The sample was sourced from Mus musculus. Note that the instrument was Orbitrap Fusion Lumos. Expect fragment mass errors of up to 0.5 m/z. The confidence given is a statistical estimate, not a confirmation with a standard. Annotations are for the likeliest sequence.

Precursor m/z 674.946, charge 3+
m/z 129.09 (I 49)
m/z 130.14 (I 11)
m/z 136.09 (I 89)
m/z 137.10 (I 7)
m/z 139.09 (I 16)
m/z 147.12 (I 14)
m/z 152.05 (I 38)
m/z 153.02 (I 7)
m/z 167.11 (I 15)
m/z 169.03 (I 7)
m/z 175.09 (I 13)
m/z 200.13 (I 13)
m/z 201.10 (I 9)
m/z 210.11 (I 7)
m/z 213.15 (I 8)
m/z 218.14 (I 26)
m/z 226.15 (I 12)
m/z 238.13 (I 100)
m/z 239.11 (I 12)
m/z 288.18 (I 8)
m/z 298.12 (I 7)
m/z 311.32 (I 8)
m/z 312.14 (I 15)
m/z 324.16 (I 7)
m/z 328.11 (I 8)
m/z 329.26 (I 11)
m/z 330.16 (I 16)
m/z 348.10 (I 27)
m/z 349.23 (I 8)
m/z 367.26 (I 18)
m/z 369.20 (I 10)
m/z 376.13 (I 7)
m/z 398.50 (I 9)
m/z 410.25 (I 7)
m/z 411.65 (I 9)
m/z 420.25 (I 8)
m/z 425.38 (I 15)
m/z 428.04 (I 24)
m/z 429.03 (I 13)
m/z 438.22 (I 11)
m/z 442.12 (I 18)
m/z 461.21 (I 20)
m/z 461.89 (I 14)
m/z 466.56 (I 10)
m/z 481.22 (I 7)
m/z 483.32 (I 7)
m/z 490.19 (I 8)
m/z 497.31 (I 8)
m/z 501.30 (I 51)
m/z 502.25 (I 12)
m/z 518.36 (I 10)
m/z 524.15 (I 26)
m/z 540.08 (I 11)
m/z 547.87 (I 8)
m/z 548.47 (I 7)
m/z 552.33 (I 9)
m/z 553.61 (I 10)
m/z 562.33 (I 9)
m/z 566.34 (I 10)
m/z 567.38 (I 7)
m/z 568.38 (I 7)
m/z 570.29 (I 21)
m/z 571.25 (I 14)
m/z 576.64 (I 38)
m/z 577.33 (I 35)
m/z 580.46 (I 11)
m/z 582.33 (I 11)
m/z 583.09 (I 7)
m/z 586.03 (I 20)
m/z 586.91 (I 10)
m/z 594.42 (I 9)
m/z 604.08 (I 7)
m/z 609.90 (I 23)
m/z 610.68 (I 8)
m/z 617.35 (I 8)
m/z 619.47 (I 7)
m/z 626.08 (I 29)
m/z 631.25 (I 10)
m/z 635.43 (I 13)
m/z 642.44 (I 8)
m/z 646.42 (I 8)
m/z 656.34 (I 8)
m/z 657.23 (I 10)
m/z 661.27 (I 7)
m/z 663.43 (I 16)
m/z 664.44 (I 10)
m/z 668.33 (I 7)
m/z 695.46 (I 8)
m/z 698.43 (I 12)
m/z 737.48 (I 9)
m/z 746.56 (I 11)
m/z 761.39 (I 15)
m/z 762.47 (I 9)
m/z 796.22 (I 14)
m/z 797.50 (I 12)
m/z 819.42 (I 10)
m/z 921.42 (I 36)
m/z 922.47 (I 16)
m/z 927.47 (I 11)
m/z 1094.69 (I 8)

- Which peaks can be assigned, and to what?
  147.12 y1 +K; 218.14 y2 +A; 501.30 y5 +PGE; 668.33 y6 +S(ph); 796.22 y7 +K; 619.47 y17^3; 129.09 y1-18; 200.13 y2-18; 330.16 y3-17; 483.32 y5-18; 570.29 y6-98; 698.43 y7-98; 797.50 y8-98; 167.11 b2-98; 238.13 b3-98; 438.22 b5-98; 566.34 b6-98; 761.39 b14-98^2; 367.26 b4-98 or b7-98^2; 502.25 y5 M+1

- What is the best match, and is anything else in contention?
  S(ph)PAEAKS(ph)PAEVKS(ph)PGEAK
Certainty: 0.99

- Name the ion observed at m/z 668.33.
  The annotation at m/z 668.33 is y6, which stands for the last 6 residues (SPGEAK), charge 1+.

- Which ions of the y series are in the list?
  y1, y2, y5, y6, y7 and y17.

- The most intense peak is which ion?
  That peak, m/z 238.13, is b3-98: the first 3 residues (SPA), charge 1+ after loss of phosphoric acid.

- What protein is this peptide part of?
  Neurofilament heavy polypeptide (Nefh, P19246), residues 667 to 684.